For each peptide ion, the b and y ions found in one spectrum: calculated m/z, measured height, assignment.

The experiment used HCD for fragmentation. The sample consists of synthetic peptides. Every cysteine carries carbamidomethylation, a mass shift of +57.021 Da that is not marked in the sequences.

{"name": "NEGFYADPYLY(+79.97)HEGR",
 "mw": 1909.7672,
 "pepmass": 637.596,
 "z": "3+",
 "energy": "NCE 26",
 "mzs": [175.1190, 244.0928, 301.1143, 361.1830, 448.1827, 498.2419, 557.7395, 615.2530, 650.7715, 732.3032, 741.2716, 805.8374, 834.3481, 854.3557, 1114.4717, 1229.4987, 1300.5358],
 "intensities": [0.09, 0.37, 0.20, 0.04, 0.04, 0.04, 1.00, 0.26, 0.46, 0.57, 0.11, 0.14, 0.77, 0.14, 0.35, 0.10, 0.04],
 "ann": ["y1", "b2", "b3", "y3", "b4", "y4", "y8(2+)", "y9(2+)", "y10(2+)", "y11(2+)", "y5", "y12(2+)", "y13(2+)", "y6", "y8", "y9", "y10"]}

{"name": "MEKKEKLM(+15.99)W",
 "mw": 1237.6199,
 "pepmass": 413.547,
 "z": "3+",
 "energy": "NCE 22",
 "mzs": [205.0972, 261.0904, 323.6651, 352.1326, 444.2546, 489.7757, 517.2803, 517.7723, 554.2970, 593.3116, 722.3542, 850.4492],
 "intensities": [0.28, 0.09, 0.02, 0.04, 0.07, 0.28, 0.04, 0.65, 1.00, 0.02, 0.04, 0.04],
 "ann": ["y1", "b2", "b5(2+)", "y2", "b7(2+)", "y7(2+)", "b4", "b8(2+)", "y8(2+)", "y4", "y5", "y6"]}

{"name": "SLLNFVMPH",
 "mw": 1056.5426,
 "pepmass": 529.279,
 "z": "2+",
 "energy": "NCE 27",
 "mzs": [156.0768, 201.1234, 253.1295, 314.2074, 384.1700, 428.2504, 483.2384, 575.3188, 630.3068, 744.3497, 857.4338],
 "intensities": [0.23, 0.82, 1.00, 0.22, 0.43, 0.08, 0.37, 0.08, 0.46, 0.85, 0.60],
 "ann": ["y1", "b2", "y2", "b3", "y3", "b4", "y4", "b5", "y5", "y6", "y7"]}

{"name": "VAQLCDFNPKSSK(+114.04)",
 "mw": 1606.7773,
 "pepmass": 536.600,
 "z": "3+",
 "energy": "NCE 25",
 "mzs": [171.1128, 261.1557, 299.1714, 330.6874, 348.1878, 387.7089, 412.2554, 435.2198, 518.7565, 572.2861, 598.7719, 655.3139, 660.3675, 687.3130, 719.3432, 754.8618, 774.4105, 834.3815, 921.4789, 948.4244, 1036.5059, 1196.5365, 1309.6205],
 "intensities": [0.77, 0.18, 0.84, 0.12, 0.10, 0.08, 0.21, 0.14, 0.14, 0.05, 1.00, 0.95, 0.90, 0.18, 0.46, 0.44, 0.24, 0.08, 0.12, 0.05, 0.22, 0.12, 0.03],
 "ann": ["b2", "y1", "b3", "y5(2+)", "y2", "y6(2+)", "b4", "y3", "y8(2+)", "b5", "y9(2+)", "y10(2+)", "y5", "b6", "y11(2+)", "y12(2+)", "y6", "b7", "y7", "b8", "y8", "y9", "y10"]}

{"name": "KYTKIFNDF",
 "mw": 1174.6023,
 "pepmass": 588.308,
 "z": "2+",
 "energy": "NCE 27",
 "mzs": [166.0863, 261.1577, 281.1132, 292.1656, 391.2340, 393.2133, 395.1561, 448.2554, 505.7689, 521.3082, 542.2245, 634.3923, 655.3086, 781.4607, 783.4036, 884.4512, 895.5036, 1010.5306, 1047.5145],
 "intensities": [0.22, 0.02, 0.30, 0.16, 0.02, 0.14, 0.15, 0.06, 1.00, 0.13, 0.18, 0.28, 0.08, 0.18, 0.15, 0.75, 0.16, 0.11, 0.83],
 "ann": ["y1", "b4(2+)", "y2", "b2", "b6(2+)", "b3", "y3", "b7(2+)", "b8(2+)", "b4", "y4", "b5", "y5", "b6", "y6", "y7", "b7", "b8", "y8"]}

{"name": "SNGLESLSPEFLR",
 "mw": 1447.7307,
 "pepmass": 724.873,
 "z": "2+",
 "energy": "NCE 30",
 "mzs": [175.1190, 202.0822, 259.1037, 288.2030, 372.1878, 435.2714, 501.2303, 588.2624, 661.3668, 748.3988, 861.4828, 948.5149, 1077.5575, 1190.6416, 1247.6631],
 "intensities": [0.08, 0.25, 0.68, 0.03, 0.15, 0.08, 0.07, 0.02, 0.66, 1.00, 0.38, 0.90, 0.88, 0.10, 0.15],
 "ann": ["y1", "b2", "b3", "y2", "b4", "y3", "b5", "b6", "y5", "y6", "y7", "y8", "y9", "y10", "y11"]}